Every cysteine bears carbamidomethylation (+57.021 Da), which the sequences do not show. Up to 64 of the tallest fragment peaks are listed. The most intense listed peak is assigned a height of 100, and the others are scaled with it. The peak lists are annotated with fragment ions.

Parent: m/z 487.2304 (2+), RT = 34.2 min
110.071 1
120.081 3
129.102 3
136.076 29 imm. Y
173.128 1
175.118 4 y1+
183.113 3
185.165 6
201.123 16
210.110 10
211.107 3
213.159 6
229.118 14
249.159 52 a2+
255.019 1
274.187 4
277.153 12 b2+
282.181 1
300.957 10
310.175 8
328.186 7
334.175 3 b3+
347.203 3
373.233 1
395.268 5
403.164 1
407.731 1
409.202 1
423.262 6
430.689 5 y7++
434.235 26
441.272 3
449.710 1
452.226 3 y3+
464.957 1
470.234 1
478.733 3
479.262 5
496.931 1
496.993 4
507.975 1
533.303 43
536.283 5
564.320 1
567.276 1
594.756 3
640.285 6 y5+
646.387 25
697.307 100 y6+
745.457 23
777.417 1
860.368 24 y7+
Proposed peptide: LYGGMNYR
Confidence: 0.95
Could also be: none close
Calculated monoisotopic mass: 972.4487 Da
Share of listed intensity explained: 47%
Species: Homo sapiens

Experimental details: Species of origin: Homo sapiens. Proteins were proteolysed with trypsin. Tandem mass spectra were obtained by HCD.